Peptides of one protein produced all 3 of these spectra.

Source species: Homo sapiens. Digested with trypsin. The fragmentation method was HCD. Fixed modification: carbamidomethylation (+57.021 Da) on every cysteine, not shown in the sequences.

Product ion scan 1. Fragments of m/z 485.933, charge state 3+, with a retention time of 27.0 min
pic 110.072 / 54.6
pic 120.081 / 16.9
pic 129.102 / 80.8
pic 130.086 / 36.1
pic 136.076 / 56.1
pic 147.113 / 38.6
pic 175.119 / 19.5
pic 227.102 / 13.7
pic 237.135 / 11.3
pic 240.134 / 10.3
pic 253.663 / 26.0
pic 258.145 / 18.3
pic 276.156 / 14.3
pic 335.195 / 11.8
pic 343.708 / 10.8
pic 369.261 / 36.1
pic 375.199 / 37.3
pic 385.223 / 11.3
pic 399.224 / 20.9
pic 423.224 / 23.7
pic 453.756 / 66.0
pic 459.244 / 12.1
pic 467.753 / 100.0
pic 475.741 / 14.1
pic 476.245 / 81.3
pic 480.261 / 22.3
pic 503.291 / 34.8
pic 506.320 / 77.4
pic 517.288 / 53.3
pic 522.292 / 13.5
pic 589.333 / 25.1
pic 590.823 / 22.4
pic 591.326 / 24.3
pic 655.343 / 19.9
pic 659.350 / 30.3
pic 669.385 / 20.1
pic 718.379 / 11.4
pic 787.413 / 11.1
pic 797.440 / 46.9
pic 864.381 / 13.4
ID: RLVHYQHVFQ(+0.98)K
Est. probability: 99%
Assigned peaks: {"immonium H": 110.072, "immonium F": 120.081, "y1-H2O": 129.102, "y1-NH3": 130.086, "immonium Y": 136.076, "y1": 147.113, "int VH": 237.135, "b4^2": 253.663, "y2-H2O": 258.145, "y2": 276.156, "b5^2": 335.195, "b3": 369.261, "b6^2": 399.224, "y3": 423.224, "b7-NH3^2": 459.244, "b7^2": 467.753, "y7^2": 475.741, "precursor-NH3^3": 480.261, "b4": 506.320, "b8^2": 517.288, "y4": 522.292, "b9^2": 590.823, "b9^2 M+1": 591.326, "b10^2": 655.343, "y5": 659.350, "b5": 669.385, "y6": 787.413, "b6": 797.440}

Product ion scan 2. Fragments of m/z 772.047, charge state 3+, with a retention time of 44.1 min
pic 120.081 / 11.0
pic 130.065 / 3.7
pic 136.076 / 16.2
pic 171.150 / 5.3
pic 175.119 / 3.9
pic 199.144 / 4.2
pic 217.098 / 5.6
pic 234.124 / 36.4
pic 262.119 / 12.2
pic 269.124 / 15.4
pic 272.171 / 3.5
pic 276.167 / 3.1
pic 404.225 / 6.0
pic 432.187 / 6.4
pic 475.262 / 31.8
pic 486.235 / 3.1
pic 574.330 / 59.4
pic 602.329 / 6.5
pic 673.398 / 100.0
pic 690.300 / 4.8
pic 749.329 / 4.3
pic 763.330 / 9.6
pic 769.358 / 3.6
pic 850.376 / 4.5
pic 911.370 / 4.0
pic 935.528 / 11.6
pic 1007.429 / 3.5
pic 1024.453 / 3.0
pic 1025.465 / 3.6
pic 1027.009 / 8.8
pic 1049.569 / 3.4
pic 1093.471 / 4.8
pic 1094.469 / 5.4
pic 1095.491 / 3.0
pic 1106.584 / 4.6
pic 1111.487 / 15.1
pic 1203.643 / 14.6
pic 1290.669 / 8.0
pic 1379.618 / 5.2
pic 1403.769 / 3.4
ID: NFTM(+15.99)TYHLSPGNYVVVAQTR
Est. probability: 99%
Assigned peaks: {"immonium F": 120.081, "immonium Y": 136.076, "int VV-CO": 171.150, "y1": 175.119, "int VV": 199.144, "a2": 234.124, "b2": 262.119, "int PGN": 269.124, "y2": 276.167, "y3": 404.225, "int PGNY": 432.187, "y4": 475.262, "y5": 574.330, "y11^2": 602.329, "y6": 673.398, "b12^2": 690.300, "b13-NH3^2": 763.330, "b7": 911.370, "y8": 935.528, "b8-NH3": 1007.429, "b8": 1024.453, "y18^2": 1027.009, "y9": 1049.569, "b9-H2O": 1093.471, "b9-NH3": 1094.469, "y10": 1106.584, "b9": 1111.487, "y11": 1203.643, "y12": 1290.669, "y13": 1403.769}

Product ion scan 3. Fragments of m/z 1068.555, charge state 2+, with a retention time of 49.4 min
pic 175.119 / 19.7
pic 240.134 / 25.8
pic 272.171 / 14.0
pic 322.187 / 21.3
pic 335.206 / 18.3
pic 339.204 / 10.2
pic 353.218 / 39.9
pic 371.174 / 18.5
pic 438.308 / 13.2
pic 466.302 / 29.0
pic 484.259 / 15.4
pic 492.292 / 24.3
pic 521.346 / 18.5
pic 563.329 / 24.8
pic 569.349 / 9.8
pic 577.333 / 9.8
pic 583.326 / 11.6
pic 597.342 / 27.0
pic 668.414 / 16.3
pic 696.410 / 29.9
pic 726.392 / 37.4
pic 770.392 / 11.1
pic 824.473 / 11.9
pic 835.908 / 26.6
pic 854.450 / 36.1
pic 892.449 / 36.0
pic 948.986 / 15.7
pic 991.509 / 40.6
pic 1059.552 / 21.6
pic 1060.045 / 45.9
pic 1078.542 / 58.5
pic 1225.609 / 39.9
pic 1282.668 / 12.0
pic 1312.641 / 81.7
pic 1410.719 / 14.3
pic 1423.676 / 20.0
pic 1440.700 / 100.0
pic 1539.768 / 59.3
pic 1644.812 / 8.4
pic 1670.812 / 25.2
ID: (-17.03)-QKILMVQSFSHQYAGIFR
Est. probability: 99%
Assigned peaks: {"y1": 175.119, "b2": 240.134, "y2": 322.187, "b3-H2O": 335.206, "b3": 353.218, "a4": 438.308, "b4": 466.302, "y4": 492.292, "y5": 563.329, "a5": 569.349, "b5": 597.342, "a6": 668.414, "b6": 696.410, "y6": 726.392, "y13^2": 770.392, "b7": 824.473, "y14^2": 835.908, "y7": 854.450, "y15^2": 892.449, "y16^2": 948.986, "y8": 991.509, "precursor-H2O^2": 1059.552, "precursor-NH3^2": 1060.045, "y9": 1078.542, "y10": 1225.609, "b11": 1282.668, "y11": 1312.641, "b12": 1410.719, "y12-NH3": 1423.676, "y12": 1440.700, "y13": 1539.768, "b14": 1644.812, "y14": 1670.812}

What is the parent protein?
Calpain-13 (CAPN13, Q6MZZ7).

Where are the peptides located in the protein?
QKILMVQSFSHQYAGIFR (110-127), NFTMTYHLSPGNYVVVAQTR (444-463), RLVHYQHVFQK (569-579).

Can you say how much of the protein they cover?
7% coverage, from 49 of 669 residues.